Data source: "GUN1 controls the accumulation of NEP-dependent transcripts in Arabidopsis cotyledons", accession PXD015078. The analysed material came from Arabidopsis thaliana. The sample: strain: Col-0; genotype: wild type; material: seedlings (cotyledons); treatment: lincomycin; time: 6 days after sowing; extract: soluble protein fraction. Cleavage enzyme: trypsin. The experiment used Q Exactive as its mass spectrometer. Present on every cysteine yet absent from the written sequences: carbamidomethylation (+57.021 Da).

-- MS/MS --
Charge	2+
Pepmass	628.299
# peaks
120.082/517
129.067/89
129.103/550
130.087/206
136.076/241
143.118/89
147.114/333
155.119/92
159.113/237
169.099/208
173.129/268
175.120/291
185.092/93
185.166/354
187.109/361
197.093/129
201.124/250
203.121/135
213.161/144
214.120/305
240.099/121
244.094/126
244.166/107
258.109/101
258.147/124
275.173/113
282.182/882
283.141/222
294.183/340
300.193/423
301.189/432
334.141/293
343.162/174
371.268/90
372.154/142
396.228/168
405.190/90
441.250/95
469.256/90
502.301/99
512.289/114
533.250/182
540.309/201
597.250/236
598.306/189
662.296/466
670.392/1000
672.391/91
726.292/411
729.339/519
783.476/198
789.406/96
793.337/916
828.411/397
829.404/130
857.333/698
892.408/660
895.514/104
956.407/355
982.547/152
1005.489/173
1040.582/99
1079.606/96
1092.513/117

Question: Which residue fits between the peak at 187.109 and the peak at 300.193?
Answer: Delta = 113.084; match: leucine or isoleucine (L/I) (residue mass 113.084).

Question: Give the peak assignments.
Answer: {"175.12": "y1 +R", "597.25": "y4 +QM(+15.99)M(+15.99)", "726.29": "y5 +E", "857.33": "y6 +M", "956.41": "y7 +V", "187.11": "b2 +VS", "300.19": "b3 +I", "405.19": "y3-CH4SO", "533.25": "y4-CH4SO", "662.30": "y5-CH4SO", "793.34": "y6-CH4SO", "892.41": "y7-CH4SO", "1005.49": "y8-CH4SO", "169.10": "b2-H2O", "282.18": "b3-H2O", "512.29": "b5-H2O", "159.11": "a2"}

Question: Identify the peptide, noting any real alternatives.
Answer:
  VSIVMEQM(+15.99)M(+15.99)R (0.99)

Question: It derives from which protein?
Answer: Delta-1-pyrroline-5-carboxylate dehydrogenase 12A1, mitochondrial (ALDH12A1, Q8VZC3), residues 235 to 244 (not unique: other genes encoding it, 2).